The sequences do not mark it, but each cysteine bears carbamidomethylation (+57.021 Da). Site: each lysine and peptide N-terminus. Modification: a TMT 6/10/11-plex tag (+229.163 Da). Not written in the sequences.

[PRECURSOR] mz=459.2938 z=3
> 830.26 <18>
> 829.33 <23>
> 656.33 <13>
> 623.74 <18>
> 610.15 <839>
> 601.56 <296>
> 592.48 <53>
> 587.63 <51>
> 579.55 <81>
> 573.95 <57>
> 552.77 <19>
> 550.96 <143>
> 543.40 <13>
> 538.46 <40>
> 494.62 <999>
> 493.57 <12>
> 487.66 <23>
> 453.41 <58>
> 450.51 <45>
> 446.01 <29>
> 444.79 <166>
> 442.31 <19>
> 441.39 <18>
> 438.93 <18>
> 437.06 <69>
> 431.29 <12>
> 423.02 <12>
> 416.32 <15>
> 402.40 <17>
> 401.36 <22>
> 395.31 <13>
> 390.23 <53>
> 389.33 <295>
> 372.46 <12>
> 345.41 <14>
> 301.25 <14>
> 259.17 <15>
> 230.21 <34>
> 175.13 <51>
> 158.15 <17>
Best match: ASIKETLR
Posterior probability: 85%
Competing matches: anything else, probability 15%
Modified residues: only the fixed ones | Monoisotopic mass: 1374.8600 Da | Error: -0.3 ppm | Backbone bonds with an ion: 3 of 7 | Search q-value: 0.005 | Protein: Cholesterol side-chain cleavage enzyme, mitochondrial (CYP11A1, P05108) | Residues whose order the peaks leave open: S2-E5, T6-L7
Ion assignments: 494.62 b5++ or y6++; 601.56 b7++; 389.33 y3; 453.41 p-H2O+++; 390.23 y3 13C; 592.48 b7-H2O++; 175.13 y1; 538.46 y7++

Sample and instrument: Taxonomy: Homo sapiens. Sample conditions: run type: fraction series; material: hiPSC-derived pancreatic endocrine cells and adult pancreatic islets (mixed in TMT pool); extract: basic pH reversed-phase peptide fraction. The digestion used trypsin. MS instrument: Orbitrap Fusion | fragmentation: CID. Fragment masses are of low resolution, good to about 0.5 m/z.